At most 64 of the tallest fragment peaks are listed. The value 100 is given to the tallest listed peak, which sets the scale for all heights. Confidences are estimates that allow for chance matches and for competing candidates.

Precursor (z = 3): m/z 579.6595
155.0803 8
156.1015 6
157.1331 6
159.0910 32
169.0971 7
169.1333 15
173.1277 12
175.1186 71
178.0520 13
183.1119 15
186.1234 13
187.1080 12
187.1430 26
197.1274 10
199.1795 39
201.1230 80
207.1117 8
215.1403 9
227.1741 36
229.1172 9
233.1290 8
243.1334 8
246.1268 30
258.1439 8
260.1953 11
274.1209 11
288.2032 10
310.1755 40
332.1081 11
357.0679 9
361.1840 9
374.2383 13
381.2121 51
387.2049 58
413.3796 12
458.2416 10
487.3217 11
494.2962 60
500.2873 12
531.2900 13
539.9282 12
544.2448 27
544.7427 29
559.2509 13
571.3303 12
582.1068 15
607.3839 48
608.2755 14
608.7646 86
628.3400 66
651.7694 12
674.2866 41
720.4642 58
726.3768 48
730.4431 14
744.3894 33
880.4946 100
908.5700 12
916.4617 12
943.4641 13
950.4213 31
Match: GKQSLETIC[Carbamidomethyl]LLLAYK, 99%
Modified residues: carbamidomethylation on C9; Molecular formula: C78H133N19O23S; Precursor mass error: +1.4 ppm; Precursor neutral mass: 1735.957 Da
Fragment annotation:
y2: 310.1755
y3: 381.2121
y4: 494.2962
y5: 607.3839
y6: 720.4642
y7: 880.4946
b2: 186.1234
b7: 744.3894
b2-17: 169.0971
b7-18: 726.3768
IC[Carbamidomethyl]L internal: 387.2049
IC[Carbamidomethyl]LL internal: 500.2873

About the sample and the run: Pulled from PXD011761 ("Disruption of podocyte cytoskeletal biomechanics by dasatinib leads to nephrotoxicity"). organism=Mus musculus. Sample details: strain: conditionally immortalized mouse podocyte line; material: differentiated podocytes (cultured cells); treatment: dasatinib; dose: 2 µM; time: 1 h treatment; extract: phosphotyrosine immunoprecipitation, in-gel trypsin digest. Proteolysis was carried out with trypsin. The instrument in this experiment was Q Exactive.